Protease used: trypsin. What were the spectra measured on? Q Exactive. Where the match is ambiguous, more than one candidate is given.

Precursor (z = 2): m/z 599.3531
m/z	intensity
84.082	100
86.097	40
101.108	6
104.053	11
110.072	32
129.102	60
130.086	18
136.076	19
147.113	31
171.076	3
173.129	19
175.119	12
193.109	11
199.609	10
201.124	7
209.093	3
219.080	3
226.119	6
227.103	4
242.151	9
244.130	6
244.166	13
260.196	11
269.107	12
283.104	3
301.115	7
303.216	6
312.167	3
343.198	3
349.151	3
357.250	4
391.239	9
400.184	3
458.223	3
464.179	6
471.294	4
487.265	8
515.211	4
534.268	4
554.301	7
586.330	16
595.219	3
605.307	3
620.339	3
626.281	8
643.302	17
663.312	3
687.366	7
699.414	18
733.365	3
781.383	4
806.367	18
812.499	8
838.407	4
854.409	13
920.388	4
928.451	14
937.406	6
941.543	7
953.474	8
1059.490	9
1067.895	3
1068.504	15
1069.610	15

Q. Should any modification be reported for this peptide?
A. No, none.

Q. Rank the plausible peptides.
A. KGAEIIVGTPGR 99%

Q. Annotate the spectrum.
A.
imm K-17	84.08
imm L/I	86.10
a(1)	101.11
y(1)	175.12
y(3)-17	312.17
y(5)	487.27
y(6)	586.33
y(7)	699.41
y(8)	812.50
y(9)	941.54
y(11)	1069.61
Probably mixed in: KDVDNAYMIK (2+), giving y(1) 147.11, b(2) 244.13, y(2) 260.20, b(3) 343.20, y(3) 391.24, b(4) 458.22, y(4) 554.30, b(6) 643.30, b(7) 806.37, y(7) 854.41, b(8) 937.41, y(8) 953.47, y(9) 1068.50